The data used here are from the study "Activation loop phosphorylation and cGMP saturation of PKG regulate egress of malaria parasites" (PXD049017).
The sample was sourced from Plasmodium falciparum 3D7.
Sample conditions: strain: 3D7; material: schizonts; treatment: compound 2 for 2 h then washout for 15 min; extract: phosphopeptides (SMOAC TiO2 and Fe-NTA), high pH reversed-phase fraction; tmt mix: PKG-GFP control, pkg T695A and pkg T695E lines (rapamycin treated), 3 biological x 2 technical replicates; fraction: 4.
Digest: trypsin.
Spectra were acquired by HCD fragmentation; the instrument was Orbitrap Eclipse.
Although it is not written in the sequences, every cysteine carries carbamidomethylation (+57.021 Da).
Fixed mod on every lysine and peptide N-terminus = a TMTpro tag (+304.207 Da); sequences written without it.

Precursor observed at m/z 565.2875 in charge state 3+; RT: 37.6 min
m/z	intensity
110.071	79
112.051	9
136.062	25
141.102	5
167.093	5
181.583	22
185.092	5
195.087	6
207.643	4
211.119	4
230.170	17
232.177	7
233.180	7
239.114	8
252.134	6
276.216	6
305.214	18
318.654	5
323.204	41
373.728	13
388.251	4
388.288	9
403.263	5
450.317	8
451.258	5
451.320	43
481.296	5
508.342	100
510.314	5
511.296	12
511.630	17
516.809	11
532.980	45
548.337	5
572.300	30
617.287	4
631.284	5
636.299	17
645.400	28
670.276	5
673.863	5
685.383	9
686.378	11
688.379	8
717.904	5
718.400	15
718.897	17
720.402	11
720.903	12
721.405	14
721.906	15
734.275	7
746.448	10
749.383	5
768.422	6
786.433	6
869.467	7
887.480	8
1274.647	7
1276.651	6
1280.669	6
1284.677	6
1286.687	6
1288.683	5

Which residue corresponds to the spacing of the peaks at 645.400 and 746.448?
That is a gap of 101.048, so it matches threonine (T) (residue mass 101.048).

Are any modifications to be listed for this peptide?
Yes. Reportable: oxidation on M1 and phosphorylation on S2.

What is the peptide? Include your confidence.
M(+15.99)S(+79.97)DLTTHGK (99%)

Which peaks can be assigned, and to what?
508.342 y2
110.071 Imm-H
451.320 y1
323.204 y3++
645.400 y3
305.214 whole tag
636.299 b3-H3PO4
373.728 y4++
746.448 y4
734.275 b3
749.383 b4-H3PO4
670.276 b3-CH4SO

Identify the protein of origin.
Uncharacterized protein (PF3D7_0522100, Q8I3P2), residues 35 to 43.